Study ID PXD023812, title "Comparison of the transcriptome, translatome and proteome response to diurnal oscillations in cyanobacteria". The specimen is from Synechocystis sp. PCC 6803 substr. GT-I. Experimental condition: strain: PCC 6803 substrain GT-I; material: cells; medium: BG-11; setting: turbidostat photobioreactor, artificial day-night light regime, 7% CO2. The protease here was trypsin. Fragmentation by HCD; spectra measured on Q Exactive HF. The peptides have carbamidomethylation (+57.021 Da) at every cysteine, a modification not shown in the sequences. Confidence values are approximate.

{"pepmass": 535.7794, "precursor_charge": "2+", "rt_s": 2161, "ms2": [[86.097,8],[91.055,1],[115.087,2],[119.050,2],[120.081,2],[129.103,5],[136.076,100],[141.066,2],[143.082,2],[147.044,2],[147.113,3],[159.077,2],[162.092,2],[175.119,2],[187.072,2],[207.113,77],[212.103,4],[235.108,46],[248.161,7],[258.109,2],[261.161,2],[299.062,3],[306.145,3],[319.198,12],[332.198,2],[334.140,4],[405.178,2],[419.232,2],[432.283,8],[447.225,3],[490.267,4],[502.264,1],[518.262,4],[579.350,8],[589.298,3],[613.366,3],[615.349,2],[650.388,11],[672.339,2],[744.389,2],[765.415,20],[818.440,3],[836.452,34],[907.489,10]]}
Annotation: y(1) +K = 147.113 | y(2) +T = 248.161 | y(3) +A = 319.198 | y(4) +L = 432.283 | y(5) +F = 579.350 | y(6) +A = 650.388 | y(7) +N[Deamidated] = 765.415 | y(8) +A = 836.452 | y(9) +A = 907.489 | b(2) +YA = 235.108 | b(3) +A = 306.145 | y(1)-H2O = 129.103 | y(8)-H2O = 818.440 | a(2) = 207.113 | int(AA-CO) = 115.087 | int(AA) = 143.082 | int(AN[Deamidated]-CO) = 159.077 | int(AN[Deamidated]) = 187.072 | int(AAN[Deamidated]) = 258.109 | int(FL) = 261.161 | int(AFL) = 332.198 | int(N[Deamidated]AF) = 334.140 | int(AN[Deamidated]AF) = 405.178 | int(N[Deamidated]AFL) = 447.225 | Imm-L/I = 86.097 | Imm-F = 120.081 | Imm-Y = 136.076
Ranked matches:
#1 YAAN[Deamidated]AFLATK [high, 99%]
Modified residues: deamidation on N4 | Molecular formula: C50H75N11O15 | Mass error: -0.2 ppm | Explained intensity: 90% | Measured neutral mass: 1069.544 Da | Order taken from the database: none